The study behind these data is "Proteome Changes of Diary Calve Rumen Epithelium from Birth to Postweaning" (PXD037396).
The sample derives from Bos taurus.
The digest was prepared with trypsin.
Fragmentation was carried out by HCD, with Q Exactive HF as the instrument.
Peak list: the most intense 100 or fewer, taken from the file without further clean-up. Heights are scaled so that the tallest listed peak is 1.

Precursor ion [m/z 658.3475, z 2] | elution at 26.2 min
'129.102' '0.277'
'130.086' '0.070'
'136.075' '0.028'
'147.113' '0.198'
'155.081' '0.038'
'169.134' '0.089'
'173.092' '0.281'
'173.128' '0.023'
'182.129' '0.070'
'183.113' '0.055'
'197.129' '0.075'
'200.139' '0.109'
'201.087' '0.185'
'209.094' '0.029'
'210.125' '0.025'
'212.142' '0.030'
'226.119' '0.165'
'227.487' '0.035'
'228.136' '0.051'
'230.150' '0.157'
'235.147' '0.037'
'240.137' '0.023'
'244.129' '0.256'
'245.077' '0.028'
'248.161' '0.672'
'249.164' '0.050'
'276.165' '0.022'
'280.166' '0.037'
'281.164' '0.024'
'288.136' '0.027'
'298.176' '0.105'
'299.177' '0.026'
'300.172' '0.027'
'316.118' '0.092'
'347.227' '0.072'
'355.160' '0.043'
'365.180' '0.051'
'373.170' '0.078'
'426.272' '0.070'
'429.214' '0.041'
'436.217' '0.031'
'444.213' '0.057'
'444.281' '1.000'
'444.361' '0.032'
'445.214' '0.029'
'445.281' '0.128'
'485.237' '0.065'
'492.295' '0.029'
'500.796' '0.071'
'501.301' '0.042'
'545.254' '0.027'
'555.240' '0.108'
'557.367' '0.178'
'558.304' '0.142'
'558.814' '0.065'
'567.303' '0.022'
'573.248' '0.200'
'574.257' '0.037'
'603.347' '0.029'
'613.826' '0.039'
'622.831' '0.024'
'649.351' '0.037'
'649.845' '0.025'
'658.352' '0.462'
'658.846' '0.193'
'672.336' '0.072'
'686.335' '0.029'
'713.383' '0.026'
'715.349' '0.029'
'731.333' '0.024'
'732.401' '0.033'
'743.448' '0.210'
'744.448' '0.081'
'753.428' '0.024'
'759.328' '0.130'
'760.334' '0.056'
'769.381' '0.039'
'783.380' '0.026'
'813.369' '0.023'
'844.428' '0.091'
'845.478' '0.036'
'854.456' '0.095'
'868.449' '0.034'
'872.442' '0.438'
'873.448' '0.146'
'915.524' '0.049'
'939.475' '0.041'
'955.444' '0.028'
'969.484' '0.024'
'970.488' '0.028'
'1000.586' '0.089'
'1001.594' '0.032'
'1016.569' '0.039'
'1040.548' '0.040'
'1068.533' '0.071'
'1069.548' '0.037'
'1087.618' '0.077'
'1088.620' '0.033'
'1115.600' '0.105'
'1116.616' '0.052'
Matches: {"AEDKEWLPVTK": "99%"}
PTMs: none
Elemental formula: C60H94N14O19
Error: -1.2 ppm
Matched intensity: 70%
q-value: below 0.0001
Measured neutral mass: 1314.680 Da
Marked peaks: 444.281 y4 | 248.161 y2 | 658.352 parent++ | 173.092 a2 | 129.102 y1-H2O | 244.129 int(DK) | 743.448 y6 | 573.248 b5 | 147.113 y1 | 201.087 b2 | 557.367 y5 | 230.150 y2-H2O | 558.304 y9++ | 759.328 b6 | 445.281 y4 M+1 | 555.240 b5-H2O | 1115.600 y9 | 298.176 int(PVT) | 316.118 b3 | 1000.586 y8 | 169.134 int(PV-CO) | 744.448 y6 M+1 | 373.170 int(EDK) | 197.129 int(PV) | 347.227 y3 | 1068.533 b9 | 500.796 y8++ | 130.086 y1-NH3 | 426.272 y4-H2O | 485.237 b8++ | 444.213 b4 | 760.334 b6 M+1 | 249.164 y2 M+1 | 355.160 int(EDK-H2O) | 501.301 y8++ M+1 | 429.214 int(EWL) | 1040.548 a9 | 613.826 y10-H2O++ | 649.351 parent-H2O++ | 280.166 int(PVT-H2O) | 574.257 b5 M+1 | 1001.594 y8 M+1 | 445.214 b4 M+1 | 970.488 b8 M+1 | 245.077 int(ED) | 545.254 a5 | 300.172 int(WL) | 299.177 int(PVT) M+1 | 649.845 parent-NH3++ | 622.831 y10++ | 969.484 b8 | 731.333 a6
Probably co-isolated: QVATALQNLQTK, charge 2, m/z 657.87; its peaks: 228.136 b2 | 603.347 y5 | 915.524 y8 | 1016.569 y9 | 1087.618 y10